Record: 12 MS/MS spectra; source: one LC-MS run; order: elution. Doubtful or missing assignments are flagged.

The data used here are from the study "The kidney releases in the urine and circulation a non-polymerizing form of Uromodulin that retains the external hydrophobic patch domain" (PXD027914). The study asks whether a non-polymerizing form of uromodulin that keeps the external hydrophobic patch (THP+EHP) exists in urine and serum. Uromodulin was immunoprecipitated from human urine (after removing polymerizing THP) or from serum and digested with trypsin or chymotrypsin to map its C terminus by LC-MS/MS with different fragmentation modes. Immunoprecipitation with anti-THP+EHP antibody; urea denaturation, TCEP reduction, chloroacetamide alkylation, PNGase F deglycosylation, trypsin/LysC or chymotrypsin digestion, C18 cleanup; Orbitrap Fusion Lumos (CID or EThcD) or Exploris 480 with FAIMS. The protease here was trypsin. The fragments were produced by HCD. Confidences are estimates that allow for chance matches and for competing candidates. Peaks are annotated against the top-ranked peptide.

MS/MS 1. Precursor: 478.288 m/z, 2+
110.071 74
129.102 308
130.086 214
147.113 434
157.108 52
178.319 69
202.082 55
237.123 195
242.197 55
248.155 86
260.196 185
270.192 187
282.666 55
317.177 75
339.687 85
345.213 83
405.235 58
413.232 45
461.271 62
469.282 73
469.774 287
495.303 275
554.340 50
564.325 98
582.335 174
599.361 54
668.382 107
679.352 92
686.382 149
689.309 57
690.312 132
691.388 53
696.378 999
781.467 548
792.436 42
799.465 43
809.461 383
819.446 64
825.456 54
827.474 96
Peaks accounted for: b6 = 696.38, a7 = 781.47, y1 = 147.11, b7 = 809.46, y1-18 = 129.10, parent-17^2+ = 469.77, b4 = 495.30, y1-17 = 130.09, b2 = 270.19, y2 = 260.20, b5 = 582.34, y6 = 686.38, a6 = 668.38, b5-18 = 564.33, b6-17 = 679.35, b4^2+ = 248.16, b6-18^2+ = 339.69, parent-18^2+ = 469.28, y4 = 461.27, b7^2+ = 405.24, b5-18^2+ = 282.67, a2 = 242.20, SN internal = 202.08, a5 = 554.34, y7 = 799.47, b7-17 = 792.44
Peptide call: RLPQSNLK
Conf.: 99%
Modified residues: none
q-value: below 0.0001
Measured neutral mass: 954.561 Da
Stretches of unproven order: P3-Q4

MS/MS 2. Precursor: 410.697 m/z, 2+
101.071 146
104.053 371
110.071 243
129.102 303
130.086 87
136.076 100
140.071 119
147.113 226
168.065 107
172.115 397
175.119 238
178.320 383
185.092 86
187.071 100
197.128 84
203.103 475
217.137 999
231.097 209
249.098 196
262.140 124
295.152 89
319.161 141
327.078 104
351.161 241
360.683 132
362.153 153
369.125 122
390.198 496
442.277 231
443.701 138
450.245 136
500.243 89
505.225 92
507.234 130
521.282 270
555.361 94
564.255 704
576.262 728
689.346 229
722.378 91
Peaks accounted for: a2 = 217.14, y6 = 576.26, y4 = 390.20, imm M = 104.05, y1-18 = 129.10, y7 = 689.35, y1 = 147.11, y3 = 319.16, y2 = 262.14, y5 = 505.23, y1-17 = 130.09
Peptide call: MIADAGDK
Conf.: 99%
Modified residues: none
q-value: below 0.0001
Measured neutral mass: 819.379 Da
Stretches of unproven order: none

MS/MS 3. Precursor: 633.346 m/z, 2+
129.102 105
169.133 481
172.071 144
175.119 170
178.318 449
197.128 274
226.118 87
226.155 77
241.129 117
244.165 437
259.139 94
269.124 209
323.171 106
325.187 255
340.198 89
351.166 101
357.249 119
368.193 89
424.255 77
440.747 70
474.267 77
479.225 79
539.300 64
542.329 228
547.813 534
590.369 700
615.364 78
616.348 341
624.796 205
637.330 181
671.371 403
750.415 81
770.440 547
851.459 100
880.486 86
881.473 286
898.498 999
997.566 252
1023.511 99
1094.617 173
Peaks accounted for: y8 = 898.50, y7 = 770.44, y10^2+ = 547.81, PV-28 internal = 169.13, y2 = 244.17, y6 = 671.37, y8-17 = 881.47, PV internal = 197.13, PVQ internal = 325.19, y9 = 997.57, y5 = 542.33, b3 = 269.12, y10 = 1094.62, b2 = 172.07, y3 = 357.25, a3 = 241.13, y1-18 = 129.10, b4-17 = 351.17, b4 = 368.19, a4 = 340.20, y8-18 = 880.49, b5-17 = 479.23, PVQV internal = 424.26, y2-18 = 226.16, y8-18^2+ = 440.75, y10-17^2+ = 539.30
Peptide call: GNPVQVEGQLPK
Conf.: 99%
Modified residues: none
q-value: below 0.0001
Measured neutral mass: 1264.677 Da
Stretches of unproven order: G1-N2, G8-Q9, P11-K12

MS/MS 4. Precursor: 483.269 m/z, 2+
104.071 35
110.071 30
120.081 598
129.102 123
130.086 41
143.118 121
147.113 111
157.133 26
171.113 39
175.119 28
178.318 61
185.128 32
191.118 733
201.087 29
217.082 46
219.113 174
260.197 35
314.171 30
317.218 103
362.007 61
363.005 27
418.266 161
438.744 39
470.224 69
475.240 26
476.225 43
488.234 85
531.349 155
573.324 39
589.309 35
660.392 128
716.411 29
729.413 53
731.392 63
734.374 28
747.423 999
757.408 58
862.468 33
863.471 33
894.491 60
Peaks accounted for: y7 = 747.42, a2 = 191.12, imm F = 120.08, b2 = 219.11, y4 = 418.27, y5 = 531.35, y6 = 660.39, y1-18 = 129.10, GI-28 internal = 143.12, y1 = 147.11, y3 = 317.22, y8 = 894.49, y7-18 = 729.41, SE internal = 217.08, y1-17 = 130.09, GI internal = 171.11, y8-18^2+ = 438.74, y2 = 260.20
Peptide call: AFSEITGIK
Conf.: 99%
Modified residues: none
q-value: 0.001
Measured neutral mass: 964.523 Da
Stretches of unproven order: none

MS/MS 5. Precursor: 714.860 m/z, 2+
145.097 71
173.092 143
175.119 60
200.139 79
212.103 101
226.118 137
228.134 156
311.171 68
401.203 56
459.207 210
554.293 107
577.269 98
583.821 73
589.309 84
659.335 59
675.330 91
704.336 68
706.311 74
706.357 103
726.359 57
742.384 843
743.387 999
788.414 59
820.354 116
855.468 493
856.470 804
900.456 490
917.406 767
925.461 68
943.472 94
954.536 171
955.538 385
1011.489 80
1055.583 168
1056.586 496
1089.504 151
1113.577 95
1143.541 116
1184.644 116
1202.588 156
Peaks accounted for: y8 = 900.46, b2 = 173.09, y10 = 1143.54, y5 = 589.31, y9-17 = 1011.49, a2 = 145.10, y6 = 704.34, b4 = 401.20
Peptide call: TALDQPVDGQAWK
Conf.: 90%
Modified residues: none
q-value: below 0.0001
Measured neutral mass: 1427.705 Da
Stretches of unproven order: T1-A2, P6-V7, G9-K13
Looks chimeric with: IEDLKDGATVAIPNEGSNSGR/3 at m/z 715.03, with y1 = 175.12, y6 = 577.27, y7 = 706.31, y8 = 820.35, y9 = 917.41, b9 = 943.47, b11 = 1113.58

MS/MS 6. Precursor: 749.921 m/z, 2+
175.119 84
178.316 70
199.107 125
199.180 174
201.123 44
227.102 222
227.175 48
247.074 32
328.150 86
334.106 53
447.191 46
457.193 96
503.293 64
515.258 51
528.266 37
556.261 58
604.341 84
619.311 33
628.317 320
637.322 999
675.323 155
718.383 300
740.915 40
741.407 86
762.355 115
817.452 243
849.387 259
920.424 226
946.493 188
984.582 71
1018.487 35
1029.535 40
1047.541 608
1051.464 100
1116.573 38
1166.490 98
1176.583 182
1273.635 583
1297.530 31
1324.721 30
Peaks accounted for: no assignments
Peptide call: no peptide assigned
Measured neutral mass: 1497.827 Da
A peptide near this m/z would explain some peaks: LIPETEVNTSLQR/2 at m/z 750.41, with y1 = 175.12, b2 = 227.18, y4 = 503.29, y5 = 604.34, y6 = 718.38, y7 = 817.45, y8 = 946.49, y9 = 1047.54, y10 = 1176.58, y11 = 1273.64

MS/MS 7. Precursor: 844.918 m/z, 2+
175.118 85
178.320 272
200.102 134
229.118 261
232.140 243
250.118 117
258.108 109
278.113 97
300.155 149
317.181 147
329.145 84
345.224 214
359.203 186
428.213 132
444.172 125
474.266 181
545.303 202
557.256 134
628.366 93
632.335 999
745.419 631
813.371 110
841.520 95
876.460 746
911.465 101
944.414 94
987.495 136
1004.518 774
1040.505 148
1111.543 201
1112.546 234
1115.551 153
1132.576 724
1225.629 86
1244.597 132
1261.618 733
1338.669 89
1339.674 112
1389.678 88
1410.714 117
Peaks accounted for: y6 = 632.34, y9 = 1004.52, y8 = 876.46, y11 = 1261.62, y10 = 1132.58, y7 = 745.42, b2 = 229.12, y2 = 232.14, y3 = 345.22, y5 = 545.30, y4 = 474.27, y10-17 = 1115.55, b3 = 300.16, y9-17 = 987.50, b5 = 557.26, AQ internal = 200.10, b4 = 428.21, y11-17 = 1244.60, DAQE internal = 444.17, b7 = 813.37, QE internal = 258.11, b8 = 944.41, y12 = 1389.68, y1 = 175.12, AQE internal = 329.15
Peptide call: IDAQEQQMISAEIGR
Conf.: 99%
Modified residues: none
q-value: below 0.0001
Measured neutral mass: 1687.821 Da
Stretches of unproven order: I1-D2

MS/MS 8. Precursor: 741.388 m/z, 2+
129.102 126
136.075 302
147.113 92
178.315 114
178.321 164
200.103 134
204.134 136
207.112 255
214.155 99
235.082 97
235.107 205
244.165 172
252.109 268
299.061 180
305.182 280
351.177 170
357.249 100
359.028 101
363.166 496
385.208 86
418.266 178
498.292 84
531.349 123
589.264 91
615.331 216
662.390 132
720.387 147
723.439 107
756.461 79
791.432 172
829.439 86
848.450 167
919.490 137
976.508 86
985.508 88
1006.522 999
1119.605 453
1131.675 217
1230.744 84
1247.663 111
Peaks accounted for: y9 = 1006.52, b3 = 363.17, y10 = 1119.61, imm Y = 136.08, y3 = 305.18, a2 = 207.11, y11-18^2+ = 615.33, b2 = 235.11, y4 = 418.27, y7 = 791.43, y8 = 919.49, y2 = 204.13, AQ internal = 200.10, y6 = 662.39, y1-18 = 129.10, y5 = 531.35, y11 = 1247.66, y1 = 147.11
Peptide call: YAQISQEMLLTGK
Conf.: 99%
Modified residues: none
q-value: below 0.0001
Measured neutral mass: 1480.761 Da
Stretches of unproven order: Y1-A2

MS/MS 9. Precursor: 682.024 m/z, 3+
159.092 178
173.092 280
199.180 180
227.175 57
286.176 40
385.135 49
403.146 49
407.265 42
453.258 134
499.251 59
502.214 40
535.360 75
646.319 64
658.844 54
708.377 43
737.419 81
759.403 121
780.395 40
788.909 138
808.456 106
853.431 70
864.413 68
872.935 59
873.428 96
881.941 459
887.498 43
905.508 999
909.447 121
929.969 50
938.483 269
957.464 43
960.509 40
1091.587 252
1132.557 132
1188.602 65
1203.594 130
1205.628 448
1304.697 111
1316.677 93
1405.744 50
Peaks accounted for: a2 = 199.18, y10 = 1132.56, y11 = 1203.59, y17^2+ = 909.45, y12 = 1316.68, b2 = 227.18, y12^2+ = 658.84, y13^2+ = 708.38, y8 = 960.51
Peptide call: LLDDTAVLAGDQADELRTK
Conf.: 90%
Modified residues: none
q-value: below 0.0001
Measured neutral mass: 2043.050 Da
Stretches of unproven order: D3-A6, G10-D11, Q12-K19

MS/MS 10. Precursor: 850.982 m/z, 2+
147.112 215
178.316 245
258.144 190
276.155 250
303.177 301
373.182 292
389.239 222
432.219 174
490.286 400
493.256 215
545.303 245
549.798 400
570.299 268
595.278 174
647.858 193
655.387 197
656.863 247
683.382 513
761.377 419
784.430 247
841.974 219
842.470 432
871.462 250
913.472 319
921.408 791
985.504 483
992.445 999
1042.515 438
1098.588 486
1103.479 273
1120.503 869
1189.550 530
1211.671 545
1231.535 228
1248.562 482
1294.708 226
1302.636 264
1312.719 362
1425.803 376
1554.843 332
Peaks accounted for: b11 = 1211.67, b10 = 1098.59, b9 = 985.50, parent-17^2+ = 842.47, y4 = 490.29, b10^2+ = 549.80, b13 = 1425.80, b12 = 1312.72, b14 = 1554.84, b3 = 373.18, y2 = 276.16, b8 = 871.46, b12^2+ = 656.86, b12-18 = 1294.71, y3 = 389.24, parent-18^2+ = 841.97, y1 = 147.11, b9^2+ = 493.26, b12-18^2+ = 647.86, y2-18 = 258.14
Peptide call: RTDGNITLNLLTLEK
Conf.: 99%
Modified residues: none
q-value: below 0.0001
Measured neutral mass: 1699.949 Da
Stretches of unproven order: R1-D3, G4-L8
Looks chimeric with: GREVQITEEM(+15.99)IQQAC(+57.02)SELEQR/3 at m/z 850.74, with y2 = 303.18, y3 = 432.22, y4 = 545.30, b5 = 570.30, b6 = 683.38, y6 = 761.38, b7 = 784.43, b8 = 913.47, y7 = 921.41, y8 = 992.45, b9 = 1042.52, y9 = 1120.50, b10 = 1189.55, y10 = 1248.56, b11 = 1302.64

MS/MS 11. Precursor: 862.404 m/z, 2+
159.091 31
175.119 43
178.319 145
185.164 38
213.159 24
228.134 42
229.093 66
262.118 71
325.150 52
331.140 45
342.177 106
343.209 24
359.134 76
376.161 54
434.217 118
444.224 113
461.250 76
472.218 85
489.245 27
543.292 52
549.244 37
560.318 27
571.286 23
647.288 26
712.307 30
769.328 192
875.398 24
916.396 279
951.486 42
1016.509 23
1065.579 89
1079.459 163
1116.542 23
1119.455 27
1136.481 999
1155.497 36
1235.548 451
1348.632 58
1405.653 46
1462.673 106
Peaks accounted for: y9 = 1136.48, y10 = 1235.55, y7 = 916.40, y6 = 769.33, y8 = 1079.46, y3 = 434.22, y13 = 1462.67, NGGL internal = 342.18, b5-17 = 472.22, a5 = 461.25, b4-17 = 359.13, b2 = 262.12, NGG internal = 229.09, y11 = 1348.63, b4 = 376.16, y12 = 1405.65, y1 = 175.12, GGL internal = 228.13, LV-28 internal = 185.16, y4 = 549.24, y5 = 712.31, y9-17 = 1119.46, b5 = 489.25, LV internal = 213.16, b6-17 = 571.29
Peptide call: FNGGLVGYFGYDC(+57.02)VR
Conf.: 90%
Modified residues: carbamidomethylation on C13
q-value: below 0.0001
Measured neutral mass: 1722.793 Da
Stretches of unproven order: F1-N2, C13-V14

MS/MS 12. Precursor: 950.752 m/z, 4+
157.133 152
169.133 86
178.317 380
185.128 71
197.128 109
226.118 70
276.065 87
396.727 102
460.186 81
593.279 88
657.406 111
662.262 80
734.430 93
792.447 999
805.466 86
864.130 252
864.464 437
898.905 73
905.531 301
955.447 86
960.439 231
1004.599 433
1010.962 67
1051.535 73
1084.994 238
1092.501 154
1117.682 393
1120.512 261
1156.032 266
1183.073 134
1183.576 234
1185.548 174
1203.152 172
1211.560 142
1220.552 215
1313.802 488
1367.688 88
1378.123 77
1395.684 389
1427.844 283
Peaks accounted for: y7 = 792.45, y12 = 1313.80, y9 = 1004.60, y10 = 1117.68, b13 = 1395.68, y8 = 905.53, y13 = 1427.84, b9 = 960.44, b11 = 1185.55, y22^2+ = 1203.15, a2 = 157.13, y12^2+ = 657.41, PV internal = 197.13, y7^2+ = 396.73, a13 = 1367.69, b11^2+ = 593.28, C(+57.02)D internal = 276.07, PV-28 internal = 169.13, b4 = 460.19, b6 = 662.26, b2 = 185.13, PQ internal = 226.12
Peptide call: ALC(+57.02)DMAAARPQPIPVFAEM(+15.99)SSINPVIVLPQALHAR
Conf.: 90%
Modified residues: carbamidomethylation on C3 and oxidation on M19
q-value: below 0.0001
Measured neutral mass: 3798.979 Da
Stretches of unproven order: A1-L2, C3-D4, M5-A6, A7-R9, P10-Q11, P12-I13, P14-I22, P24-V25, P29-R35